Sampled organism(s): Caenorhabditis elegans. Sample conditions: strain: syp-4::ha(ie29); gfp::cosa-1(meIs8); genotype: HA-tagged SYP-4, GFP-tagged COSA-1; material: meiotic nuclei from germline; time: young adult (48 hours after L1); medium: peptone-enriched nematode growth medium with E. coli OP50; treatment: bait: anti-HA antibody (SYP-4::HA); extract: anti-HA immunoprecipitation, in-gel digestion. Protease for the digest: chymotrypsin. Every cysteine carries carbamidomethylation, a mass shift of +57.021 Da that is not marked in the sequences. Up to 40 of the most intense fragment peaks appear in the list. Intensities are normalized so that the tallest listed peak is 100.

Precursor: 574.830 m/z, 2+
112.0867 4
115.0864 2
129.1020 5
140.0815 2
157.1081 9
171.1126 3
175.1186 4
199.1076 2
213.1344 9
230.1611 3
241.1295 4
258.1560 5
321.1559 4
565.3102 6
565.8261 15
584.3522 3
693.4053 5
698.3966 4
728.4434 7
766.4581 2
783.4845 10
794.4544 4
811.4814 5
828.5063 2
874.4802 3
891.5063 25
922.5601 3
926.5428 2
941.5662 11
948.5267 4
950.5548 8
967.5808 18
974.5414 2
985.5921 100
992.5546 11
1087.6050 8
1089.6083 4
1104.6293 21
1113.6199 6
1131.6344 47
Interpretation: RTPTKGGIRY
Posterior probability: 99%
Runners-up: n/a
Mods: none
Chemical formula: C50H85N17O14
Backbone bonds with an ion: 8 of 9
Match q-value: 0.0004
Protein match: Glutamate dehydrogenase (gdh-1, Q23621)
Organism: Caenorhabditis elegans
Neutral mass: 1147.645 Da
Cleavage: one end was not made by the enzyme
Assigned peaks:
| m/z | ion |
|---|---|
| 565.3102 | y5 |
| 693.4053 | y6 |
| 794.4544 | y7 |
| 891.5063 | y8 |
| 992.5546 | y9 |
| 258.1560 | b2 |
| 584.3522 | b5 |
| 698.3966 | b7 |
| 811.4814 | b8 |
| 967.5808 | b9 |
| 321.1559 | y2-17 |
| 874.4802 | y8-17 |
| 974.5414 | y9-18 |
| 241.1295 | b2-17 |
| 950.5548 | b9-17 |
| 230.1611 | a2 |
| 783.4845 | a8 |
| 565.8261 | prec-18^2+ |
| 112.0867 | imm. R-17 |